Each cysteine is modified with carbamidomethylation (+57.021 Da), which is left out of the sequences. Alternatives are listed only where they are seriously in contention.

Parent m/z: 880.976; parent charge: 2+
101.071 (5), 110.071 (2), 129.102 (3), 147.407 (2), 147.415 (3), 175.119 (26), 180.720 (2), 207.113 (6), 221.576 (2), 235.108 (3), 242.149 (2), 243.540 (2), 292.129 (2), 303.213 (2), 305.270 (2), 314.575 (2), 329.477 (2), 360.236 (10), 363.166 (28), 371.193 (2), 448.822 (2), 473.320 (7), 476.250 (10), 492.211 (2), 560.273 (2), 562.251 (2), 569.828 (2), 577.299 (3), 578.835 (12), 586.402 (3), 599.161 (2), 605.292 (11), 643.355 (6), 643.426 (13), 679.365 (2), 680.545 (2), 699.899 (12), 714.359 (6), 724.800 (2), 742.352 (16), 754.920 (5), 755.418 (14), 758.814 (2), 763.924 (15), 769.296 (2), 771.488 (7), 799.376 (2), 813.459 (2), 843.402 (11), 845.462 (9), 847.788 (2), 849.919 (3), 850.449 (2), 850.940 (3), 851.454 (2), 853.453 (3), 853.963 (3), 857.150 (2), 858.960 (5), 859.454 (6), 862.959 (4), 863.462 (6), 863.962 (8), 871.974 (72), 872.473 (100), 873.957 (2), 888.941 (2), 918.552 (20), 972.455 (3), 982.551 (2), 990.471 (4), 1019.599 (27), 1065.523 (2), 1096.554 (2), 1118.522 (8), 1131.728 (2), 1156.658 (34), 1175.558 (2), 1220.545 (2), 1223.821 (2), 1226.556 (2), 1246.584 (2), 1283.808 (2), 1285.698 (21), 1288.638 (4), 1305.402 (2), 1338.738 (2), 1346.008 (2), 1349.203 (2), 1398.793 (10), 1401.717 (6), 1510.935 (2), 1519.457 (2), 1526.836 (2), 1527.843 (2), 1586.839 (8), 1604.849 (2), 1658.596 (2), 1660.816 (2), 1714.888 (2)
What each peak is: y(1) 175.119, y(2) 303.213, y(3) 360.236, y(4) 473.320, y(5) 586.402, y(6) 643.426, y(7) 771.488, y(8) 918.552, y(9) 1019.599, y(10) 1156.658, y(10)++ 578.835, y(11) 1285.698, y(11)++ 643.355, y(12) 1398.793, y(12)++ 699.899, y(13) 1526.836, y(13)++ 763.924, y(14)++ 845.462, b(2) 235.108, b(3) 363.166, b(4) 476.250, b(5) 605.292, b(6) 742.352, b(7) 843.402, b(8) 990.471, b(9) 1118.522, b(10) 1175.558, b(11) 1288.638, b(12) 1401.717, b(14) 1586.839, y(10)-H2O++ 569.828, y(13)-H2O++ 754.920, y(13)-NH3++ 755.418, b(8)-H2O 972.455, a(2) 207.113, a(5) 577.299, a(6) 714.359, prec-H2O++ 871.974, prec-NH3++ 872.473, internal QL 242.149, internal YQ 292.129, internal QLE 371.193, imm Q 101.071, imm H 110.071, y(13) isotope 1527.843
Peptide: AYQLEHTFQGLLGKR
Posterior probability: 99%
Chemical formula: C80H125N23O22 | Calculated mass: 1759.9370 Da | Explained intensity: 82% | Backbone bonds with an ion: 14 of 14 | Measured neutral mass: 1759.937 Da

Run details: Experimental condition: run type: standard. Fragmentation: HCD. Material: synthetic peptides.